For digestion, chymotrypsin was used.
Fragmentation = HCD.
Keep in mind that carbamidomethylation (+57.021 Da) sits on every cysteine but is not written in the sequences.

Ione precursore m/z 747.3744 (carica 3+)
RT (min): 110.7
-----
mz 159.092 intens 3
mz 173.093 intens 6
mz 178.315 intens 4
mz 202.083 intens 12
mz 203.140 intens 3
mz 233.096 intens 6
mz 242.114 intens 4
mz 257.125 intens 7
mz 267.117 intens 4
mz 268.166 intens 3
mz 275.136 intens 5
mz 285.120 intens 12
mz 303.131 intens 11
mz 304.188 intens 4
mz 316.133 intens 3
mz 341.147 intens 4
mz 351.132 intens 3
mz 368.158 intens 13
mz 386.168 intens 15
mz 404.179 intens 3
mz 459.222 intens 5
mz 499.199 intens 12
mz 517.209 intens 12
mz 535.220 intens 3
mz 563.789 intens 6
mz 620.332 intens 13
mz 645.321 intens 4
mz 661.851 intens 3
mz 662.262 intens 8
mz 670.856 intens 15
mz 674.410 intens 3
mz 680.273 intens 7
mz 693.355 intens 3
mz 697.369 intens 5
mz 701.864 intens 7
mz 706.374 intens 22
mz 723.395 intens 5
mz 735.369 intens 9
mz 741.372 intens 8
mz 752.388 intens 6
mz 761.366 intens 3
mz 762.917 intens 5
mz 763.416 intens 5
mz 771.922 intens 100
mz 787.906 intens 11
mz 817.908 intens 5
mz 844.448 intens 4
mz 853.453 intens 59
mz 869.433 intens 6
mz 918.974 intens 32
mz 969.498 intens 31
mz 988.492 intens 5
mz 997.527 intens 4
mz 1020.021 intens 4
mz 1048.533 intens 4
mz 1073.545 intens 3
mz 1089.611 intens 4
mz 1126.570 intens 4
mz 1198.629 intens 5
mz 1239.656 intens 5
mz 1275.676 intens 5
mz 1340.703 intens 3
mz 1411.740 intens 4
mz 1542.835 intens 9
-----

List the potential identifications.
SGGTTMYPGIADRMQKEITAL (high)

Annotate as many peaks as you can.
203.140 y2; 304.188 y3; 674.410 y6; 1089.611 y9; 1275.676 y11; 723.395 y13++; 1542.835 y14; 771.922 y14++; 853.453 y15++; 918.974 y16++; 969.498 y17++; 1020.021 y18++; 1048.533 y19++; 202.083 b3; 303.131 b4; 404.179 b5; 535.220 b6; 762.917 y14-H2O++; 763.416 y14-NH3++; 844.448 y15-H2O++; 285.120 b4-H2O; 386.168 b5-H2O; 517.209 b6-H2O; 680.273 b7-H2O; 275.136 a4; 741.372 parent-H2O+++; 173.093 internal-TA; 233.096 internal-TM; 268.166 internal-PGI

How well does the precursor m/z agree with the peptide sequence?
Expected m/z 747.3732; deviation +1.6 ppm.

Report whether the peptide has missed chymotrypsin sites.
Missed cleavages: none.

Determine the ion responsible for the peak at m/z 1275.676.
m/z 1275.676 is y11: the last 11 residues (ADRMQKEITAL), charge 1+.

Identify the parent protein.
Actin, cytoplasmic 2 (ACTG1, P63261), residues 300 to 320 (other genes whose proteins hold it: 5).